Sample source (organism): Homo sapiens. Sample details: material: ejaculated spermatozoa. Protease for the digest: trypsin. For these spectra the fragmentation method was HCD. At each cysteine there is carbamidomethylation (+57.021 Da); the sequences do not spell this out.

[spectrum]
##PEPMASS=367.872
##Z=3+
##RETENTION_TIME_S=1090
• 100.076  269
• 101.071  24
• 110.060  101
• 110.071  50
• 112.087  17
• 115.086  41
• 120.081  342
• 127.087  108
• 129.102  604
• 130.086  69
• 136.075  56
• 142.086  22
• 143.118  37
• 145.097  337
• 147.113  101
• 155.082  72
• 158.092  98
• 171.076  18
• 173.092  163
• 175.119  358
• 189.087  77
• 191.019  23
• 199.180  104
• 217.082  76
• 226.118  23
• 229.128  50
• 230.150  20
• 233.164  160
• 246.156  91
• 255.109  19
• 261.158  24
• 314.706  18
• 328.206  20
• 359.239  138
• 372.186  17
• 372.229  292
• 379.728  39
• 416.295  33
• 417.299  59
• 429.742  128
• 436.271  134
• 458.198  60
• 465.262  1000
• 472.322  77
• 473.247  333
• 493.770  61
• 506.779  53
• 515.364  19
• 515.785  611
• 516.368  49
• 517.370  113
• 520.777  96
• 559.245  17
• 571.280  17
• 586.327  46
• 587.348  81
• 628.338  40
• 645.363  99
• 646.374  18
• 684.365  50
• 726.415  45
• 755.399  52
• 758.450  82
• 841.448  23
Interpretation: ATADRDILAR - confident, 99%
Modifications: none
Explained intensity: 49%
Source protein: EF-hand calcium-binding domain-containing protein 6 (EFCAB6, Q5THR3)
Location: 1160-1169
Stretches of unproven order: none
Annotated peaks: 112.087 is Imm-R-NH3, 145.097 is a2, 155.082 is b2-H2O, 158.092 is y1-NH3, 173.092 is b2, 175.119 is y1, 226.118 is b3-H2O, 229.128 is y2-NH3, 246.156 is y2, 359.239 is y3, 372.186 is b7^2, 372.229 is y6^2, 429.742 is y7^2, 458.198 is ADRD internal, 465.262 is y8^2, 472.322 is y4, 506.779 is y9-H2O^2, 515.785 is y9^2, 587.348 is y5, 841.448 is y7-NH3